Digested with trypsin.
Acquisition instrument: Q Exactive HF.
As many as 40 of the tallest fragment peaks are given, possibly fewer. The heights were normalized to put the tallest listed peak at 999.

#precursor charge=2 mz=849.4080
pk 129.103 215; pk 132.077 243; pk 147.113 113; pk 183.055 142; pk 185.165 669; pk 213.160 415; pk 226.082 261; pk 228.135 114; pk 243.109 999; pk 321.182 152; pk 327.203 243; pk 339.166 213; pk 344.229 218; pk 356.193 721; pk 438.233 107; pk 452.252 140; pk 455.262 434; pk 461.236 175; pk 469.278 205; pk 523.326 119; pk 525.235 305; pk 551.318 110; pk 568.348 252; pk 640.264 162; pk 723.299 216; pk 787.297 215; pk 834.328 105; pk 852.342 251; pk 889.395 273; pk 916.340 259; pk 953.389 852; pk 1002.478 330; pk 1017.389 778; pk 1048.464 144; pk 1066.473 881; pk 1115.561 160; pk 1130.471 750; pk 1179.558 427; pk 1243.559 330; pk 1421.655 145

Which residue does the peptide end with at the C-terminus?
The residue is lysine (K).

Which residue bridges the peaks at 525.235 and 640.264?
The spacing of 115.029 matches aspartate (D), whose residue mass is 115.027.

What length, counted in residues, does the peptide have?
15 residues.

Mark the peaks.
129.103 = y1-H2O, 147.113 = y1, 185.165 = a2, 213.160 = b2, 228.135 = IN internal, 243.109 = NQ internal, 327.203 = b3, 356.193 = INQ internal, 438.233 = b4-NH3, 455.262 = b4, 461.236 = y5-CH4SO, 469.278 = INQL internal, 525.235 = y5, 551.318 = b5-NH3, 568.348 = b5, 640.264 = y6, 723.299 = y7-CH4SO, 787.297 = y7, 852.342 = y8-CH4SO, 916.340 = y8, 953.389 = y9-CH4SO, 1017.389 = y9, 1066.473 = y10-CH4SO, 1130.471 = y10, 1179.558 = y11-CH4SO, 1243.559 = y11, 1421.655 = y13-CH4SO

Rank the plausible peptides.
VINQLLTEM(ox)DGM(ox)SSK
P(correct): 99%